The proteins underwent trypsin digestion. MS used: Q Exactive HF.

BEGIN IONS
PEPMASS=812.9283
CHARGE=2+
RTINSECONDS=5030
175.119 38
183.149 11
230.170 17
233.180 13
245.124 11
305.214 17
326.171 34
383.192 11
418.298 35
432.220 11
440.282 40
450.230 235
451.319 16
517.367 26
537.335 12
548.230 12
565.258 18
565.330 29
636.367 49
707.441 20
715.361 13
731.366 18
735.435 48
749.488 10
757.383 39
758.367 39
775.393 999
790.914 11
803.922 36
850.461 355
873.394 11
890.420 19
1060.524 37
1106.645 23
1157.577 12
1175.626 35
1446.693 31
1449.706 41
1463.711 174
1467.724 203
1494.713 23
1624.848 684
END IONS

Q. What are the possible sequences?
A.
* (+304.21)-YPAVDPLDSTSR: confident

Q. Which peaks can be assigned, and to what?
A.
y1+ 175.119
y4+ 450.230
y5+ 565.258
y7+ 775.393
y8+ 890.420
y10+ 1060.524
y11+ 1157.577
b2+ 565.330
b3+ 636.367
b4+ 735.435
b5+ 850.461
b8+ 1175.626
y2-NH3+ 245.124
y4-H2O+ 432.220
y5-NH3+ 548.230
y7-H2O+ 757.383
y7-NH3+ 758.367
y8-NH3+ 873.394
a1+ 440.282
a2+ 537.335
a4+ 707.441
precursor-H2O++ 803.922
precursor+ 1624.848
int. DPL 326.171
int. PAVD 383.192
whole tag 305.214

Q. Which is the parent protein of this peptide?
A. ATP synthase F(1) complex catalytic subunit beta, mitochondrial (Atp5f1b, P10719), residues 395 to 406; number of other genes with the same peptide: 1.

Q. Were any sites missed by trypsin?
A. No.

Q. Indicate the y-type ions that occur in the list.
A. y1, y4, y5, y7, y8, y10 and y11.